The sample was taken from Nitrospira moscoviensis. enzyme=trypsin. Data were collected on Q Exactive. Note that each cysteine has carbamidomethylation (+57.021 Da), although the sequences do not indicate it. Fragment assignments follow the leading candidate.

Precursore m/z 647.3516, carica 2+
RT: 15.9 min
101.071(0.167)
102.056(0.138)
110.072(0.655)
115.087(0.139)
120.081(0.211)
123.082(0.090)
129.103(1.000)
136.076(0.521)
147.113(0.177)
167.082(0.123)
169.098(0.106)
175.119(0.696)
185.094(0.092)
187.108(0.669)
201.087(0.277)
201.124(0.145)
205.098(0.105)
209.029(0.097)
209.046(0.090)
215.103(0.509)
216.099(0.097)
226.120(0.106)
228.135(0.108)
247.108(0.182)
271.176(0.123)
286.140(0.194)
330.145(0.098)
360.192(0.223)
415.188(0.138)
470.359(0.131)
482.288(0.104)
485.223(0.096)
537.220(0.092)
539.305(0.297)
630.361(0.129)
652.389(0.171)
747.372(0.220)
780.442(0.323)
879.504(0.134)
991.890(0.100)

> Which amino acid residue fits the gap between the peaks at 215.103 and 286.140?
The gap equals 71.037 and corresponds to alanine (A), which has a residue mass of 71.037.

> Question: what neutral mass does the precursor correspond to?
Mass (neutral) 1292.689 Da, computed as (m/z − 1.00728) × 2.

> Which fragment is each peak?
{"imm(Q)": 101.07, "imm(E)": 102.06, "imm(H)": 110.07, "y(1)": 175.12, "a(2)": 187.11, "AE internal": 201.09, "b(2)": 215.10, "VQ internal": 228.14, "b(3)": 286.14, "y(4)": 482.29, "y(5)": 539.31, "y(6)": 652.39, "y(7)": 780.44}

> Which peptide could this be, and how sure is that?
DVAEVQIGHAVR 99%

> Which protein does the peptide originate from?
Cation efflux system protein CzcA (czcA, A0A0K2GDU9), residues 267 to 278.

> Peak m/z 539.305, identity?
Peak at m/z 539.305, assigned y(5): the last 5 residues (GHAVR), charge 1+.

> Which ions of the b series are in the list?
b2 and b3.